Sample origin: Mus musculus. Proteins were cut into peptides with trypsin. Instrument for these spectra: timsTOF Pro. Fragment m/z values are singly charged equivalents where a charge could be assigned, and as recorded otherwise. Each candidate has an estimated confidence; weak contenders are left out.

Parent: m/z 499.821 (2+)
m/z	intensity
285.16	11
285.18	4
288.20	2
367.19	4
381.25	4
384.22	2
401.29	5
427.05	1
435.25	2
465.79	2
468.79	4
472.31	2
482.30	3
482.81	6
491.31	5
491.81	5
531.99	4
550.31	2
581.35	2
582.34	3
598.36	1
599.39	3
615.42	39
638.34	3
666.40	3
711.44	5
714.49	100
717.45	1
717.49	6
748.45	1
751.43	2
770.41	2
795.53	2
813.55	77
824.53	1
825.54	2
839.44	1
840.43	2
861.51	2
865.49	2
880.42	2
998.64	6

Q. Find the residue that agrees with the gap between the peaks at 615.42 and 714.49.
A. The two peaks differ by 99.07; this matches valine (V), residue mass 99.07.

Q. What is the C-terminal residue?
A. Arginine (R).

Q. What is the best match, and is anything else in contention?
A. IGNVK(+86.04)ILR (confidence 90%)

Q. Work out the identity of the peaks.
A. b(3) (285.16) | y(2) (288.20) | b(4)-NH3 (367.19) | b(4) (384.22) | y(3) (401.29) | p-NH3++ (491.31) | p-NH3++ iso1 (491.81) | b(5) (598.36) | y(4) (615.42) | b(6) (711.44) | y(5) (714.49) | b(7) (824.53) | p (998.64)

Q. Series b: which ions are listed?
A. b3, b4, b5, b6 and b7.

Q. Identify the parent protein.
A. E3 SUMO-protein ligase RanBP2 (Ranbp2, Q9ERU9), residues 1210 to 1217.

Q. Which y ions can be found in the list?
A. y2, y3, y4 and y5.

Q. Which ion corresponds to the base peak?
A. Assignment for m/z 714.49: y(5), i.e. the last 5 residues (VKILR), charge 1+.